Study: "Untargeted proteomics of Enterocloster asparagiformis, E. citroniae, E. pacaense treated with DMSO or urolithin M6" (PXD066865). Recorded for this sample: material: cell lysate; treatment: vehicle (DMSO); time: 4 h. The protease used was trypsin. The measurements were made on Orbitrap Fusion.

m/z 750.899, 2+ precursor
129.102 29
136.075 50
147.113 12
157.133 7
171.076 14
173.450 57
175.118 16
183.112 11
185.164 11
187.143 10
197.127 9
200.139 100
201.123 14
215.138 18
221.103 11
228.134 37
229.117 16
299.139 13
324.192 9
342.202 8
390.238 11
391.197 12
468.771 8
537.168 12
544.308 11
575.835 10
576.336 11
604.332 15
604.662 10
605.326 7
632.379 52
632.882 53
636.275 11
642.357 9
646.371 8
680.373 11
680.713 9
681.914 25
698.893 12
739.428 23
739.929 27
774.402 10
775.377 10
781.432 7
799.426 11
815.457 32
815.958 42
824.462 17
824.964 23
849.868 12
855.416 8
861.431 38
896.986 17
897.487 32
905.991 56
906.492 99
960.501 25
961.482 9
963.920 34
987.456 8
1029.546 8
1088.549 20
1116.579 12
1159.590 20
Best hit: EVLAQVSEEEVIR - good
Elemental formula: C64H109N17O24; Share of listed intensity explained: 13%; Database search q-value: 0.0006; Measured neutral mass: 1499.783 Da
Peak labels:
y1+ 175.118
a2+ 201.123
b2+ 229.117
b3-H2O+ 324.192
b3+ 342.202
y6+ 774.402
y7+ 861.431
y8+ 960.501
y9+ 1088.549
y10+ 1159.590